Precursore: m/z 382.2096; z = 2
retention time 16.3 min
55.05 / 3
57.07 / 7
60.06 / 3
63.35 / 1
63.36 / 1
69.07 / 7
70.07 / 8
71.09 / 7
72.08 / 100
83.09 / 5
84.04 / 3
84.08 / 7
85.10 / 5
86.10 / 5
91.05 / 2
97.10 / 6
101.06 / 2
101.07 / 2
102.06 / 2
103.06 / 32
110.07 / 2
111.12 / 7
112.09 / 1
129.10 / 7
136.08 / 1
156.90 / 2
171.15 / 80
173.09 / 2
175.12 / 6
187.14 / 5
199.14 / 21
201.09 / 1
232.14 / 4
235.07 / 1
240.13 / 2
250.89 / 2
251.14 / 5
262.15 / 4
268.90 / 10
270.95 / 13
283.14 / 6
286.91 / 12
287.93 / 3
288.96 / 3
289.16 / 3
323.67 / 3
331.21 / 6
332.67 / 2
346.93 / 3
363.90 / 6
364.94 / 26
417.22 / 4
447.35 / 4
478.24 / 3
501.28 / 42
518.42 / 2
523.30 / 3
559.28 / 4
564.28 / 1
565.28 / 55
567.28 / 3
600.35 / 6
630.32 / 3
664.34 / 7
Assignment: VVSM(ox)VGR (99%)
Modified residues: oxidation on M4 | Molecular formula: C31H58N10O10S | Theoretical neutral mass: 762.4058 Da | Precursor error: -1.5 ppm | Matched intensity: 58% | Cleavages seen: 6 of 6 | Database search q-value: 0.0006 | Protein's organism: Homo sapiens | Neutral mass: 762.405 Da | Order taken from the database: none
Fragment ions: 72.08 V immonium, 112.09 R-NH3 immonium, 171.15 a2, 175.12 y1, 199.14 b2, 232.14 y2, 235.07 internal SM(ox), 251.14 y5-CH4SO²⁺, 283.14 y5²⁺, 323.67 y6-H2O²⁺, 331.21 y3, 332.67 y6²⁺, 478.24 y4, 501.28 y5-CH4SO, 565.28 y5, 600.35 y6-CH4SO, 664.34 y6

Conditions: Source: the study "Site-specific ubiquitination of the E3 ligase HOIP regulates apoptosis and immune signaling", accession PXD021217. Sample origin: Homo sapiens. Recorded for this sample: strain: HEK293T; material: cells; extract: GST-linear TUBE pulldown, in-gel tryptic digest. Peptides were generated by digestion with trypsin. The measurements used Q Exactive as the mass spectrometer and HCD for fragmentation.